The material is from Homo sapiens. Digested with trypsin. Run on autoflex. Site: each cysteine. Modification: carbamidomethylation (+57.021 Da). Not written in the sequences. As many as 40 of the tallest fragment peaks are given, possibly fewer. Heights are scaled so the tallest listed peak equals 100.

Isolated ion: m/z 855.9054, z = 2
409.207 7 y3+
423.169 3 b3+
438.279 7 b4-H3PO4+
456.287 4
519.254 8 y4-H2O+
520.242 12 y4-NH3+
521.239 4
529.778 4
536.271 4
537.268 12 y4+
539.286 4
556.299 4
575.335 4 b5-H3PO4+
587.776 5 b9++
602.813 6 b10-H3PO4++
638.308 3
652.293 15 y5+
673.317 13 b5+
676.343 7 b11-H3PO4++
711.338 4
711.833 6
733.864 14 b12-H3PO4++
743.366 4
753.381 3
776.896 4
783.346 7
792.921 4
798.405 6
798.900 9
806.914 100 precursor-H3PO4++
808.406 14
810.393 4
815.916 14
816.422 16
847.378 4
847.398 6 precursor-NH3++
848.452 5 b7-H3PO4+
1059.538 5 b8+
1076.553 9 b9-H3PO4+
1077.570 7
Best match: RVS(ph)LHCLLDQFDK
Conf.: firm
Modified residues: phosphorylation on S3; Elemental formula: C71H116N21O24PS; Theoretical neutral mass: 1709.7960 Da; Precursor error: +0.1 ppm; Intensity explained: 64%; Bonds covered: 5 of 12; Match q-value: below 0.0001